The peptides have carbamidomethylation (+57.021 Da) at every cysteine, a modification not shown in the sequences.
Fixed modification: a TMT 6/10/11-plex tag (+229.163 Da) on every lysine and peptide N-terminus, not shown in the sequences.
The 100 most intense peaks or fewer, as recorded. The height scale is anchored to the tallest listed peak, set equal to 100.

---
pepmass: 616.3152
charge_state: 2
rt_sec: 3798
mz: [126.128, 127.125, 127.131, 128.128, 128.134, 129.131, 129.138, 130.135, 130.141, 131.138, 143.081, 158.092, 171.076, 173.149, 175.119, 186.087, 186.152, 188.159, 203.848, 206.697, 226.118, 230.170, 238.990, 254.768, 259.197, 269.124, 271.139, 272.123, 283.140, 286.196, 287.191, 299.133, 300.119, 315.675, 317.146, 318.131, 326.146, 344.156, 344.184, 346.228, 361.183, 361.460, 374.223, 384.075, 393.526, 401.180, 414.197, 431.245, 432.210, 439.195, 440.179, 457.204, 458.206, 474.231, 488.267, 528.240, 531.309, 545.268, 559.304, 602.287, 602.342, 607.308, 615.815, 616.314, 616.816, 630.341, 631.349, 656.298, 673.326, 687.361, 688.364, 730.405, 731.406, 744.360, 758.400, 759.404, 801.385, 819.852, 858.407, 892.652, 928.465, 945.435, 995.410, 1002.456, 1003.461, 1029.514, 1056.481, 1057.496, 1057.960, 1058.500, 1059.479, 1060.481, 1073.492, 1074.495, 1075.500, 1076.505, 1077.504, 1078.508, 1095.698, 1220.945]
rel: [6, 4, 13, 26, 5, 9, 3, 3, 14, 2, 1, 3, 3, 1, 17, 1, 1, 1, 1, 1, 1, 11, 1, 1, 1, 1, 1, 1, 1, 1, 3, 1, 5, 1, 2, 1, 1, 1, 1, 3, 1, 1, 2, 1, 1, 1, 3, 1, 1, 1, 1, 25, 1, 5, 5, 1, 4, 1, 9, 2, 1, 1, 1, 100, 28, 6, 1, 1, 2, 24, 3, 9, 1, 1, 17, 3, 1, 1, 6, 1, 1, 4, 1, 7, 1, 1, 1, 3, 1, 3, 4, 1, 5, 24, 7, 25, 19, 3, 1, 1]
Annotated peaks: 175.119: y1 +R | 361.183: y3 +GE | 474.231: y4 +P[Oxidation] | 545.268: y5 +A | 602.287: y6 +G | 673.326: y7 +A | 744.360: y8 +A | 801.385: y9 +G | 858.407: y10 +G | 945.435: y11 +S | 287.191: b1 +G | 374.223: b2 +S | 431.245: b3 +G | 488.267: b4 +G | 559.304: b5 +A | 630.341: b6 +A | 687.361: b7 +G | 758.400: b8 +A | 928.465: b10 +P[Oxidation]G | 158.092: y1-17 | 344.156: y3-17 | 457.204: y4-17 | 528.240: y5-17 | 656.298: y7-17 | 259.197: a1 | 346.228: a2 | 531.309: a5 | 602.342: a6 | 730.405: a8 | 607.308: prec-18^2 | 616.314: prec^2 | 143.081: internal AA | 171.076: internal P[Oxidation]G | 186.087: internal GGA | 271.139: internal AAGA | 299.133: internal GAP[Oxidation]G | 300.119: internal P[Oxidation]GE | 230.170: tag ion | 126.128: reporter | 127.125: reporter | 127.131: reporter | 128.128: reporter | 128.134: reporter | 129.131: reporter | 129.138: reporter | 130.135: reporter | 130.141: reporter | 131.138: reporter | 458.206: y4-17 M+1 | 616.816: prec^2 M+1 | 631.349: b6 M+1 | 688.364: b7 M+1 | 731.406: a8 M+1 | 759.404: b8 M+1
Assignment: GSGGAAGAP[Oxidation]GER, probability 90%
Elemental formula: C46[13C]4H83N16[15N]O19; Calculated monoisotopic mass: 1230.6156 Da; Mass error: +0.2 ppm; Bonds covered: 11 of 11; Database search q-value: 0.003; Order taken from the database: none

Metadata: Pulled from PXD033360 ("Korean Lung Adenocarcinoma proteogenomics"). The material is from Homo sapiens. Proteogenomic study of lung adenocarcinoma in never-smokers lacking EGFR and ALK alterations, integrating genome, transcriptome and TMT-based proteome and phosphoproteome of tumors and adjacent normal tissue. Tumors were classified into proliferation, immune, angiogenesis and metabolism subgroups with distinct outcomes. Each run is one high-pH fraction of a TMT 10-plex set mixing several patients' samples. Sample conditions: material: lung tissue; clinical group: never-smoker lung adenocarcinoma without EGFR or ALK alteration; extract: tryptic peptides, high-pH reversed-phase fraction, global proteome; fraction: 10. The proteins underwent trypsin digestion. Mass spectrometer: Q Exactive. Fragmentation method: HCD.